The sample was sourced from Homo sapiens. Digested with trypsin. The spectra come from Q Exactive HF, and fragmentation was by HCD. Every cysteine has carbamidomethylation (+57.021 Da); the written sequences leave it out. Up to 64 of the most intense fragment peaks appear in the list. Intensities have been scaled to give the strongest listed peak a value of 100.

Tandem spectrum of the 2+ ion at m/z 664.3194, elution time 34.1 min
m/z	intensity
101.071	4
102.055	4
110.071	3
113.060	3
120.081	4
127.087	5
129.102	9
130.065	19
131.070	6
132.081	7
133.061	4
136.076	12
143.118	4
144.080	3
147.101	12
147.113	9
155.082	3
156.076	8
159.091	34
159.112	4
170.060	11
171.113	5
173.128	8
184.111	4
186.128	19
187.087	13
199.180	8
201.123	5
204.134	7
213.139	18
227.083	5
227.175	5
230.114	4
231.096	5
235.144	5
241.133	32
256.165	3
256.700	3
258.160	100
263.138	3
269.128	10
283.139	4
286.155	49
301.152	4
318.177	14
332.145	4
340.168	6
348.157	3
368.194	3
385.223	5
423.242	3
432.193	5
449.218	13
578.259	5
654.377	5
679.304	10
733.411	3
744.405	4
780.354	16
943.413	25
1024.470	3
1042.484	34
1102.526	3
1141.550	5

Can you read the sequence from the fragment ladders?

The uncharged mass of the precursor at m/z 664.3194 (2+) is 1326.624 Da.

y series | from C-terminus | start H2O + H+ (19.018):
y1 147.113: +128.095 = K
y2 204.134: +57.021 = G
y3 318.177: +114.043 = N
y4 449.218: +131.041 = M
y5 578.259: +129.041 = E
y6 679.304: +101.045 = T
y7 780.354: +101.050 = T
y8 943.413: +163.059 = Y
y9 1042.484: +99.071 = V
y10 1141.550: +99.066 = V
Step from the final y ion to the whole peptide (MH+): 186.08 = W

b ladder, read from the N-terminal end, beginning with a proton (1.007):
b2 286.155: +285.148 = possibly E + R, or V + W (order not shown)
b3 385.223: +99.068 = V

The peptide matched here is WVVYTTEMNGK; its mass is calculated as 1326.628 Da.

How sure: near certain
Interpreted peaks: imm. E (102.055), y1-18 (129.102), imm. Y (136.076), y1 (147.113), imm. W (159.091), y2 (204.134), int(TE) (231.096), int(VY-28) (235.144), a2 (258.160), int(VY) (263.138), b2 (286.155), y3-17 (301.152), y3 (318.177), int(TTE) (332.145), b3 (385.223), y4-17 (432.193), y4 (449.218), y5 (578.259), y6 (679.304), y7 (780.354), y8 (943.413), y9-18 (1024.470), y9 (1042.484), y10 (1141.550)